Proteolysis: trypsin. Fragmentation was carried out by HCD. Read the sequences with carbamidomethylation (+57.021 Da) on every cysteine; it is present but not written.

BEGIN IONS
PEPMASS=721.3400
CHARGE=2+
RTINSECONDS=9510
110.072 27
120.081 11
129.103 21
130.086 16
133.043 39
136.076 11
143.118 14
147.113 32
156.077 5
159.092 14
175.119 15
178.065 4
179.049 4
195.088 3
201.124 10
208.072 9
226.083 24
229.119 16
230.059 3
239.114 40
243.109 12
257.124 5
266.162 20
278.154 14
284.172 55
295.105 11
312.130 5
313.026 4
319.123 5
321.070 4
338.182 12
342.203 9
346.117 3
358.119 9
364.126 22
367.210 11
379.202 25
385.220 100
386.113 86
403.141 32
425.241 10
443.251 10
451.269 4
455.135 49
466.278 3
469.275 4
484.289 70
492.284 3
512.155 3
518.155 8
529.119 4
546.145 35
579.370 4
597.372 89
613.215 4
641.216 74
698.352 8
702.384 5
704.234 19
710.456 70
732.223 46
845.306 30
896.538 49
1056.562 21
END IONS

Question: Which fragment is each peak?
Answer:
147.113: y1 +K
284.172: y2 +H
385.220: y3 +T
484.289: y4 +V
597.372: y5 +L
710.456: y6 +L
896.538: y7 +W
1056.562: y8 +C
226.083: b2 +(pyro)-QN
386.113: b3 +C
546.145: b4 +C
732.223: b5 +W
845.306: b6 +L
129.103: y1-H2O
130.086: y1-NH3
266.162: y2-H2O
367.210: y3-H2O
466.278: y4-H2O
208.072: b2-H2O
529.119: b4-NH3
358.119: a3
201.124: internal-VT
239.114: internal-TH
321.070: internal-CC
338.182: internal-VTH
451.269: internal-LVTH
110.072: imm H
133.043: imm C(cam)
159.092: imm W

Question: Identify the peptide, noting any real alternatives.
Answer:
#1 (pyro)-QNCCWLLVTHK: 0.99

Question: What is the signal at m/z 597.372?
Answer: It is y5 at m/z 597.372: the last 5 residues (LVTHK), charge 1+.

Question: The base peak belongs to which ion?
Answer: m/z 385.220 is labelled y3, which refers to the last 3 residues (THK), charge 1+.

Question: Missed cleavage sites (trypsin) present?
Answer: The peptide contains none.